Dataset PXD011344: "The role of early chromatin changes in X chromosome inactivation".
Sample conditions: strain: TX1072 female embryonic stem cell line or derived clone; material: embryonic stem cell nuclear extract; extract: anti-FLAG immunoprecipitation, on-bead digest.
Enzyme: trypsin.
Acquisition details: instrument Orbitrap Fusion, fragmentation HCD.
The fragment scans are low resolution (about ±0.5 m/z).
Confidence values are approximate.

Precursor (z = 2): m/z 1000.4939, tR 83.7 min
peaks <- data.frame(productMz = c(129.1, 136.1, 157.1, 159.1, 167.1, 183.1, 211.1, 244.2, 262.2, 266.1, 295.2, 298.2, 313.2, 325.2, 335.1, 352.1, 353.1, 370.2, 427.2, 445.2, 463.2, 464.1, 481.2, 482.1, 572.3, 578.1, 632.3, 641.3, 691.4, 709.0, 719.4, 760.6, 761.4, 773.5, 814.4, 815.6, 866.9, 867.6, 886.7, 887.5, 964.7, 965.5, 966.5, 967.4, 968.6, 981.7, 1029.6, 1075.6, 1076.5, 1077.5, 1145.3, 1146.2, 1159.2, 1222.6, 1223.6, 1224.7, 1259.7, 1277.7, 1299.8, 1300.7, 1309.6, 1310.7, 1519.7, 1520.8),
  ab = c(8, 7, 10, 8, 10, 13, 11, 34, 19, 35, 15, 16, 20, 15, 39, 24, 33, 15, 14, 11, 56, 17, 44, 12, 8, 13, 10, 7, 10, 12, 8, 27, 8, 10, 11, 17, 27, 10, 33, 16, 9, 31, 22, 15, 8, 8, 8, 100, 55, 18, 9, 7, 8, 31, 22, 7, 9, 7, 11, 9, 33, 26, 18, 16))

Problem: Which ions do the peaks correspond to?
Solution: y2 +PK at 244.2; y5 +QSL at 572.3; y9 at 1075.6; y10 +F at 1222.6; y11 +S at 1309.6; y13 +PL at 1519.7; y13²⁺ at 760.6; b3 +[Gln->pyro-Glu]-QGP at 266.1; b4 +S at 353.1; b5 +Q at 481.2; b6 +P at 578.1; b7 +L at 691.4; y1-H2O at 129.1; y4-NH3 at 427.2; y14-H2O²⁺ at 815.6; b4-H2O at 335.1; b5-H2O at 463.2; a4 at 325.2; Imm-Y at 136.1; b5 13C at 482.1; y9 13C at 1076.5; y10 13C at 1223.6; y11 13C at 1310.7; y13 13C at 1520.8

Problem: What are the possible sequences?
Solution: [Gln->pyro-Glu]-QGPSQPLSFPENYQSLPK [secure]

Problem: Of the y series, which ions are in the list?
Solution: y2, y5, y9, y10, y11 and y13.

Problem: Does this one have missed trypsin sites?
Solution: No.

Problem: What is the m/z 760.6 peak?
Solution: What appears at m/z 760.6 is y13²⁺, namely the last 13 residues (PLSFPENYQSLPK), charge 2+.